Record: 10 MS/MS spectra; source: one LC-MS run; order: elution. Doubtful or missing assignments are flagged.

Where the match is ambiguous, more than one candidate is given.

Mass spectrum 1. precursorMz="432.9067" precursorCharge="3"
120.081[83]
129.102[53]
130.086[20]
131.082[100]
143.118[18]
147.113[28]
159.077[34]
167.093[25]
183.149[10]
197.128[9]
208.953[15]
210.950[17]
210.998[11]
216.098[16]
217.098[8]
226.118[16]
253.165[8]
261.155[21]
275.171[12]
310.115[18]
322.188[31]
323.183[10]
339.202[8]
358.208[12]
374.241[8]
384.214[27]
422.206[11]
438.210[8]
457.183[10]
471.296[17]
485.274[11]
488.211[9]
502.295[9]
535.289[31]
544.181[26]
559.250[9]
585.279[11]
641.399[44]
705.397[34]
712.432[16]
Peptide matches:
  FDH[+57.0215]KPIQLNK (confidence 35%)
  [+57.0215]-FDHKPIQLNK (confidence 35%)
Ions assigned, taking the likeliest candidate:
- 120.081: imm(F)
- 129.102: y1-H2O+
- 130.086: y1-NH3+
- 131.082: y2++
- 147.113: y1+
- 261.155: y2+
- 339.202: internal PIQ
- 374.241: y3+
- 438.210: internal DH[+57.0215]K
- 457.183: b3+
- 485.274: y4-NH3+
- 502.295: y4+
- 585.279: b4+
- 712.432: y6+

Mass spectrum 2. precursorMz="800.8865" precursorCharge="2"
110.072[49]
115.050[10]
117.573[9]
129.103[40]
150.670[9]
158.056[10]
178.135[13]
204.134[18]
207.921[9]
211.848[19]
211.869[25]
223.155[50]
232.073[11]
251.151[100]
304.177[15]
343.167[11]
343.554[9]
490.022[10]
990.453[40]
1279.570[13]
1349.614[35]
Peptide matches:
  HLAC[+57.0215]KPSEMDNLGK as its M+1 isotope (confidence 60%)
Ions assigned:
- 110.072: imm(H)
- 129.103: y1-H2O+
- 204.134: y2+
- 223.155: a2+
- 232.073: internal AC[+57.0215]
- 251.151: b2+
- 304.177: b3-H2O+
- 990.453: y9+
- 1349.614: y12+

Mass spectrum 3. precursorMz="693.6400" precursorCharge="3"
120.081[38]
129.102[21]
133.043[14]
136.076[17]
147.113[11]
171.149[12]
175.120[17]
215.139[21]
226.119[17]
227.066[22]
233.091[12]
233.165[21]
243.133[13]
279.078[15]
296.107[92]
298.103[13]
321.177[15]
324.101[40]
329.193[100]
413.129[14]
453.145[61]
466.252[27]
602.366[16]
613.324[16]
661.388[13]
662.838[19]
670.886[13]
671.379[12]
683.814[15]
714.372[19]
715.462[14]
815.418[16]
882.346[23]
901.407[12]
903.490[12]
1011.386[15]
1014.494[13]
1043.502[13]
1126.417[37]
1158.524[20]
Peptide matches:
  C[+57.0215]YEIEPQDNNTTFHPGR as its M+1 isotope (confidence 99%)
Ions assigned:
- 120.081: imm(F)
- 133.043: a1+
- 136.076: imm(Y)
- 175.120: y1+
- 215.139: internal EI-CO
- 226.119: internal PQ
- 243.133: internal EI
- 296.107: a2+
- 324.101: b2+
- 329.193: y3+
- 453.145: b3+
- 466.252: y4+
- 613.324: y5+
- 683.814: y12-NH3++
- 714.372: y6+
- 815.418: y7+
- 1043.502: y9+
- 1158.524: y10+

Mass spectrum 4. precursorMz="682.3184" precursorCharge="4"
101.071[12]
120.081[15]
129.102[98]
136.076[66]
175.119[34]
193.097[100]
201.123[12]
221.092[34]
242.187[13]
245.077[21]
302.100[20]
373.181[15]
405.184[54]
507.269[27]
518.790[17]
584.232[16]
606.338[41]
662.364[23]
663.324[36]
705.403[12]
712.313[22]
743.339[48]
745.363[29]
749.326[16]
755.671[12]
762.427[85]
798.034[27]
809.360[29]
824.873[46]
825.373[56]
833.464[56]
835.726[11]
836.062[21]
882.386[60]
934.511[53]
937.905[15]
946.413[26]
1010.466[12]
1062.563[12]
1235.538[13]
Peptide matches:
  GYLKEDKQDYC[+57.0215]C[+57.0215]EFARPYINR as its M+1 isotope (confidence 99%)
Ions assigned:
- 101.071: imm(Q)
- 120.081: imm(F)
- 136.076: imm(Y)
- 175.119: y1+
- 193.097: a2+
- 221.092: b2+
- 242.187: internal LK
- 245.077: internal ED
- 518.790: y8++
- 662.364: y5+
- 663.324: y10++
- 712.313: y16+++
- 743.339: y11++
- 798.034: y18+++
- 824.873: y12++
- 825.373: y12++ isotope
- 835.726: y19+++
- 836.062: y19+++ isotope
- 882.386: y13++
- 937.905: y14-NH3++
- 946.413: y14++
- 1010.466: y15++

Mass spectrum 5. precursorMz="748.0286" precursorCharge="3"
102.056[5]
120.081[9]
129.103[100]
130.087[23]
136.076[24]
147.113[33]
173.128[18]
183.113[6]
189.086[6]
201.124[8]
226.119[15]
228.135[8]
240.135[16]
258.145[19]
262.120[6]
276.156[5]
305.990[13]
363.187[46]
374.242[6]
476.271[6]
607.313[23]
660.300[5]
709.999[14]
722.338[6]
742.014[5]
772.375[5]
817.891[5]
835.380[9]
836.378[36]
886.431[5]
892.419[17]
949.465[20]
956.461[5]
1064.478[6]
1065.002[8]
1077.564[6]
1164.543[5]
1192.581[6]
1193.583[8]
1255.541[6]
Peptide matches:
  ISEKDAQNYDKINDMISEK as its M+1 isotope (confidence 99%)
Ions assigned:
- 102.056: imm(E)
- 129.103: y1-H2O+
- 130.087: y1-NH3+
- 136.076: imm(Y)
- 147.113: y1+
- 173.128: a2+
- 183.113: b2-H2O+
- 201.124: b2+
- 228.135: internal IN
- 258.145: y2-H2O+
- 276.156: y2+
- 363.187: y3+
- 476.271: y4+
- 607.313: y5+
- 709.999: y18+++
- 722.338: y6+
- 742.014: precursor-NH3+++
- 772.375: b7+
- 817.891: b14++
- 836.378: y7+
- 886.431: b8+
- 892.419: y15++
- 949.465: y8+
- 956.461: y16++
- 1064.478: y18++
- 1077.564: y9+
- 1192.581: y10+
- 1193.583: y10+ isotope

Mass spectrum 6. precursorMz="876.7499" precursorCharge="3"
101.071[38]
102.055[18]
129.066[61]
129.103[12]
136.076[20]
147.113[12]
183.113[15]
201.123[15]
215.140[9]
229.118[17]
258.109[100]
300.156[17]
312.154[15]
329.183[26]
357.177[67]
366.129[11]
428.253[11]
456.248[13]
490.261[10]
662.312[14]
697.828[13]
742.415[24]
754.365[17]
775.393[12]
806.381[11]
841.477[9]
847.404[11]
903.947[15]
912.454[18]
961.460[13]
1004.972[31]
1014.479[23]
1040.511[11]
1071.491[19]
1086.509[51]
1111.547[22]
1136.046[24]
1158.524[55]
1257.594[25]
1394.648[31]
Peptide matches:
  GAEVVYSDIADIHVSGHAC[+57.0215]QEELK as its M+1 isotope (confidence 99%)
Ions assigned:
- 101.071: a2+
- 102.055: imm(E)
- 129.066: b2+
- 129.103: y1-H2O+
- 136.076: imm(Y)
- 147.113: y1+
- 201.123: internal EV-CO
- 229.118: internal EV
- 258.109: b3+
- 300.156: internal AEV
- 329.183: a4+
- 357.177: b4+
- 366.129: internal YSD
- 428.253: a5+
- 456.248: b5+
- 697.828: y12++
- 754.365: y13++
- 806.381: y6+
- 847.404: y15++
- 903.947: y16++
- 961.460: y17++
- 1004.972: y18++
- 1014.479: y8+
- 1071.491: y9+
- 1086.509: y19++
- 1136.046: y20++
- 1158.524: y10+
- 1257.594: y11+
- 1394.648: y12+

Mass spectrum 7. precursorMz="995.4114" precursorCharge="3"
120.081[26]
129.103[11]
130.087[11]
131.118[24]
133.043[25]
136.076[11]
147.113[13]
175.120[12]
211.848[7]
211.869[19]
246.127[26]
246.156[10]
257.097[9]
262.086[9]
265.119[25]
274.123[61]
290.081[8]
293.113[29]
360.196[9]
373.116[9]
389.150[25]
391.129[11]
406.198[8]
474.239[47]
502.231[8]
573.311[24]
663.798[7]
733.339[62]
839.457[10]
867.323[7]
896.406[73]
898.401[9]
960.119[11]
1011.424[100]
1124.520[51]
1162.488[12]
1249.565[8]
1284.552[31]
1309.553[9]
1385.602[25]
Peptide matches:
  IC[+57.0215]LDQDKC[+57.0215]EFC[+57.0215]ETC[+57.0215]LDYC[+57.0215]VNNAR as its M+1 isotope (confidence 99%)
Ions assigned:
- 120.081: imm(F)
- 133.043: imm(C(cam))
- 136.076: imm(Y)
- 175.120: y1+
- 246.127: a2+
- 246.156: y2+
- 262.086: internal TC[+57.0215]
- 274.123: b2+
- 290.081: internal C[+57.0215]E
- 360.196: y3+
- 373.116: internal C[+57.0215]ET-H2O
- 389.150: internal C[+57.0215]LD
- 391.129: internal C[+57.0215]ET
- 474.239: y4+
- 502.231: b4+
- 573.311: y5+
- 733.339: y6+
- 896.406: y7+
- 1011.424: y8+
- 1124.520: y9+
- 1162.488: b9+
- 1284.552: y10+
- 1309.553: b10+
- 1385.602: y11+

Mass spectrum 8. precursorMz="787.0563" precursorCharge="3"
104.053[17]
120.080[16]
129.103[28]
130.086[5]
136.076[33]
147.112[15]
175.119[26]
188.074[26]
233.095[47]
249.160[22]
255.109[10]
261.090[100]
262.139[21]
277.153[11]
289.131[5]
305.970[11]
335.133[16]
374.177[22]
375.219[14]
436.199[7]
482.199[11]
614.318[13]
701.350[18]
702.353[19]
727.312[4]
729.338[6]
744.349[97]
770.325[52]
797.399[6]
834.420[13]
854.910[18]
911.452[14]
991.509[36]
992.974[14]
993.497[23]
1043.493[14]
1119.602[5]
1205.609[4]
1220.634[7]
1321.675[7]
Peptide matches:
  MEIYLDNSATTKPYQEVIDK as its M+1 isotope (confidence 99%)
Ions assigned:
- 104.053: imm(M)
- 130.086: y1-NH3+
- 136.076: imm(Y)
- 147.112: y1+
- 233.095: a2+
- 261.090: b2+
- 262.139: y2+
- 277.153: internal IY
- 374.177: b3+
- 375.219: y3+
- 797.399: y14++
- 854.910: y15++
- 911.452: y16++
- 991.509: y8+
- 992.974: y17++
- 1119.602: y9+
- 1220.634: y10+
- 1321.675: y11+

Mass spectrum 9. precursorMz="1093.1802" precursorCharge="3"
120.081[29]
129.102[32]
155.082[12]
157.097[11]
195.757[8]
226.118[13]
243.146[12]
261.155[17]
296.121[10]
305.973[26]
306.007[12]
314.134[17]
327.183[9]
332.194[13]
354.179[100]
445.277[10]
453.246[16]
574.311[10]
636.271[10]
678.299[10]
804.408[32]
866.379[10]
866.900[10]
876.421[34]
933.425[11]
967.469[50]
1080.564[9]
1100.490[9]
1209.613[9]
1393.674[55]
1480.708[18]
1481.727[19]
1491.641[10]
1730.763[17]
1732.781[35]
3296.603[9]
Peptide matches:
  KVNNYEQGPNTGGMGTFSPSEIYTEELANK as its M+2 isotope (confidence 80%)
  KVNNYEQGPN[+0.9840]TGGMGTFSPSEIYTEELANK as its M+1 isotope (confidence 10%)
Ions assigned, taking the likeliest candidate:
- 120.081: imm(F)
- 129.102: y1-H2O+
- 155.082: internal GP
- 243.146: y2-H2O+
- 261.155: y2+
- 296.121: internal PSE-H2O
- 314.134: internal PSE
- 332.194: y3+
- 445.277: y4+
- 574.311: y5+
- 804.408: y7+
- 876.421: b7+
- 933.425: b8+
- 967.469: y8+
- 1080.564: y9+
- 1209.613: y10+
- 1393.674: y12+
- 1480.708: y13+

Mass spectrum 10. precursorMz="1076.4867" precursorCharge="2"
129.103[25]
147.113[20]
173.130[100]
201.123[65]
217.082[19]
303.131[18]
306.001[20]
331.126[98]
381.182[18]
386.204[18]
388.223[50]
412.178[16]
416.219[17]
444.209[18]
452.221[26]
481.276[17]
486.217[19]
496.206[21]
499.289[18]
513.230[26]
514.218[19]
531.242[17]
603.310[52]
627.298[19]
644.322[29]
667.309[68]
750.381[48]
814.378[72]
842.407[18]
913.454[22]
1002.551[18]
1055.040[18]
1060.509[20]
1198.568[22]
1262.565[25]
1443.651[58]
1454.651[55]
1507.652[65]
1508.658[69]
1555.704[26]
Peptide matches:
  SITDNIGGMSDFVFSQSM[+15.9949]AK as its M+1 isotope (confidence 99%)
Ions assigned:
- 129.103: y1-H2O+
- 147.113: y1+
- 173.130: a2+
- 201.123: b2+
- 217.082: internal TD
- 303.131: internal SQS
- 331.126: internal TDN
- 444.209: internal ITDN
- 452.221: y4+
- 513.230: b5-H2O+
- 514.218: b5-NH3+
- 531.242: b5+
- 603.310: y6-CH4SO+
- 627.298: b6-NH3+
- 644.322: b6+
- 667.309: y6+
- 750.381: y7-CH4SO+
- 814.378: y7+
- 913.454: y8+
- 1060.509: y9+
- 1198.568: y11-CH4SO+
- 1262.565: y11+
- 1443.651: y14-CH4SO+
- 1507.652: y14+
- 1508.658: y14+ isotope

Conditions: The sample analysed here came from Clostridioides difficile 630. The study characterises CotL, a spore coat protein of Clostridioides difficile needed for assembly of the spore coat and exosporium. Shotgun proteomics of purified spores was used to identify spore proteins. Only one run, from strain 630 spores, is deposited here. Recorded for this sample: strain: 630; material: spores; extract: total spore proteins, urea 8 M. The protease used was trypsin. MS/MS on Q Exactive HF, fragmentation by HCD.